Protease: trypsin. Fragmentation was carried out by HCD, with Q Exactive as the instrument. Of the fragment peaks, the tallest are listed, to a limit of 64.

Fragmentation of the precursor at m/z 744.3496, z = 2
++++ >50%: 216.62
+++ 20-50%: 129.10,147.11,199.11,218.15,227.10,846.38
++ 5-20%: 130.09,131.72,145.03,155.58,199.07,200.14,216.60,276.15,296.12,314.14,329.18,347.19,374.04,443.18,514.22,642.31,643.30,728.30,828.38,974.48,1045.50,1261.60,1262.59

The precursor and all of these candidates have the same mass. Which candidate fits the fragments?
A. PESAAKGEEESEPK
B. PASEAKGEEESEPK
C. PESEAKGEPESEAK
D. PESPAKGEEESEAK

PESEAKGEPESEAK, labeled C. Matched ions (b and y): 4 for A, 1 for B, 13 for C and 6 for D.

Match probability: 99%
Peak assignments:
* 147.11 = y1
* 218.15 = y2
* 347.19 = y3
* 846.38 = y8
* 974.48 = y9
* 1045.50 = y10
* 1261.60 = y12
* 227.10 = b2
* 314.14 = b3
* 443.18 = b4
* 514.22 = b5
* 642.31 = b6
* 828.38 = b8
* 129.10 = y1-H2O
* 130.09 = y1-NH3
* 200.14 = y2-H2O
* 329.18 = y3-H2O
* 643.30 = y6-NH3
* 296.12 = b3-H2O
* 199.11 = a2